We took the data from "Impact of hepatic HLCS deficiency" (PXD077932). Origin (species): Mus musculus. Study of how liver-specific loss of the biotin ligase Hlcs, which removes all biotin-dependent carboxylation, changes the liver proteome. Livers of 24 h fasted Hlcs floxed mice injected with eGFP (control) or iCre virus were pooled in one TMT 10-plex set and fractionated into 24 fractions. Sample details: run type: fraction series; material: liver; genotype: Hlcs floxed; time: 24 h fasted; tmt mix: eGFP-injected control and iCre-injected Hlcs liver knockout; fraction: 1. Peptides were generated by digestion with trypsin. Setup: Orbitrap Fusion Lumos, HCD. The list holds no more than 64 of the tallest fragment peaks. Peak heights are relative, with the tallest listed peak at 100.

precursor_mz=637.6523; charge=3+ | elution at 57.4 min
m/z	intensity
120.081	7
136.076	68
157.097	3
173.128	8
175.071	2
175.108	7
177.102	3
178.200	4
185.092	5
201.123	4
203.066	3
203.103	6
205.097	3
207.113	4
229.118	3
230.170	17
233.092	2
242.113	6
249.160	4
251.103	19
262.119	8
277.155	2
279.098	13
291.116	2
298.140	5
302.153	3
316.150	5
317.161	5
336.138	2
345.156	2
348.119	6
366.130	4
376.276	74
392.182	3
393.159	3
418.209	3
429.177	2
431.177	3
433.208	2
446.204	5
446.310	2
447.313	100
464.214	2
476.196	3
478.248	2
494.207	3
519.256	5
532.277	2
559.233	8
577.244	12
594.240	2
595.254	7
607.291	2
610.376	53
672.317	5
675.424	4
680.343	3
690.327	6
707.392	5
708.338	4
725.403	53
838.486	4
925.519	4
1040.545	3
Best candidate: TTGFGMIYDSLDYAK[TMT6plex] (99%)
Calculated mass: 1909.9335 Da
Precursor mass error: +0.8 ppm
Share of listed intensity explained: 89%
Bonds covered: 11 of 14
Protein's organism: Mus musculus
Order not fixed by the main ion series: G3-G5
Peak assignments: y1 (376.276), y2 (447.313), y3 (610.376), y4 (725.403), y5 (838.486), y6 (925.519), y7 (1040.545), b2 (203.103), b5 (464.214), b6 (595.254), b7 (708.338), y4-H2O (707.392), b2-H2O (185.092), b3-H2O (242.113), b5-H2O (446.204), b6-H2O (577.244), b7-H2O (690.327), a2 (175.108), a7 (680.343), int. SL-CO (173.128), int. DS-CO (175.071), int. GF-CO (177.102), int. SL (201.123), int. DS (203.066), int. GF (205.097), int. LD (229.118), int. IY-CO (249.160), int. YD-CO (251.103), int. GFG (262.119), int. IY (277.155), int. YD (279.098), int. DSL-H2O (298.140), int. GMI (302.153), int. DSL (316.150), int. FGM (336.138), int. YDS-H2O (348.119), int. YDS (366.130), int. IYD (392.182), int. GFGM (393.159), int. DSLD (431.177), imm(F) (120.081), imm(Y) (136.076), whole tag (230.170)